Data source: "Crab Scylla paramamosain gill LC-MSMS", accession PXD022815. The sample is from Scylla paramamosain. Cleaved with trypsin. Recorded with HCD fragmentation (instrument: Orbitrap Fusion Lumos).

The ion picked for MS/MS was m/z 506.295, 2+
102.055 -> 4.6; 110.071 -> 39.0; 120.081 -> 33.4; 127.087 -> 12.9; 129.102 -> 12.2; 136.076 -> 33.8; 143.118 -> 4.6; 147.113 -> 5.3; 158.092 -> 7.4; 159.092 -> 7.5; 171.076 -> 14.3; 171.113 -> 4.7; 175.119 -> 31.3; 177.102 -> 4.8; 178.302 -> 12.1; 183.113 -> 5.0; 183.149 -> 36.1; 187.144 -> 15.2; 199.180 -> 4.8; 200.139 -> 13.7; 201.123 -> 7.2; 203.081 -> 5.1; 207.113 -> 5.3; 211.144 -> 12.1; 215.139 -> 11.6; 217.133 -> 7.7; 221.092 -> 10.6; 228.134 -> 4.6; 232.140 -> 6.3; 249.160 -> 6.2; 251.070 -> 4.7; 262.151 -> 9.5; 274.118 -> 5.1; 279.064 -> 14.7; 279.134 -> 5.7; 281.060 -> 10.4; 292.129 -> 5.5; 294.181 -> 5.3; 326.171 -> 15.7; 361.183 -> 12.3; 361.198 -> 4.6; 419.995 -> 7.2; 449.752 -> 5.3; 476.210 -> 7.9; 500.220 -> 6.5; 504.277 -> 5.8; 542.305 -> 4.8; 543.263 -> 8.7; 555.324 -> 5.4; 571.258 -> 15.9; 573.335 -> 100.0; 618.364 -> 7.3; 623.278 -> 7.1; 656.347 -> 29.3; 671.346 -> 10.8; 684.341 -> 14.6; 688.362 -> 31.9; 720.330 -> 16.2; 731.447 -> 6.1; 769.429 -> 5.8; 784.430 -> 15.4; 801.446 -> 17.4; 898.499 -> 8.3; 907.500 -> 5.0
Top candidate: IPIDPTLSR [very strong, 99%]
Modified residues: none; Molecular formula: C45H78N12O14; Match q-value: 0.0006; Observed mass: 1010.575 Da
Identified fragments:
102.055 -> 4.6 (?); 110.071 -> 39.0 (?); 120.081 -> 33.4 (?); 127.087 -> 12.9 (?); 129.102 -> 12.2 (?); 136.076 -> 33.8 (?); 143.118 -> 4.6 (?); 147.113 -> 5.3 (?); 158.092 -> 7.4 (y1-NH3); 159.092 -> 7.5 (?); 171.076 -> 14.3 (?); 171.113 -> 4.7 (?); 175.119 -> 31.3 (y1); 177.102 -> 4.8 (?); 178.302 -> 12.1 (?); 183.113 -> 5.0 (?); 183.149 -> 36.1 (a2); 187.144 -> 15.2 (?); 199.180 -> 4.8 (?); 200.139 -> 13.7 (?); 201.123 -> 7.2 (?); 203.081 -> 5.1 (?); 207.113 -> 5.3 (?); 211.144 -> 12.1 (b2); 215.139 -> 11.6 (?); 217.133 -> 7.7 (?); 221.092 -> 10.6 (?); 228.134 -> 4.6 (?); 232.140 -> 6.3 (?); 249.160 -> 6.2 (?); 251.070 -> 4.7 (?); 262.151 -> 9.5 (y2); 274.118 -> 5.1 (?); 279.064 -> 14.7 (?); 279.134 -> 5.7 (?); 281.060 -> 10.4 (?); 292.129 -> 5.5 (?); 294.181 -> 5.3 (?); 326.171 -> 15.7 (internal PID); 361.183 -> 12.3 (?); 361.198 -> 4.6 (?); 419.995 -> 7.2 (?); 449.752 -> 5.3 (y8++); 476.210 -> 7.9 (?); 500.220 -> 6.5 (?); 504.277 -> 5.8 (?); 542.305 -> 4.8 (?); 543.263 -> 8.7 (?); 555.324 -> 5.4 (y5-H2O); 571.258 -> 15.9 (?); 573.335 -> 100.0 (y5); 618.364 -> 7.3 (?); 623.278 -> 7.1 (?); 656.347 -> 29.3 (?); 671.346 -> 10.8 (?); 684.341 -> 14.6 (?); 688.362 -> 31.9 (y6); 720.330 -> 16.2 (?); 731.447 -> 6.1 (?); 769.429 -> 5.8 (?); 784.430 -> 15.4 (?); 801.446 -> 17.4 (y7); 898.499 -> 8.3 (y8); 907.500 -> 5.0 (?)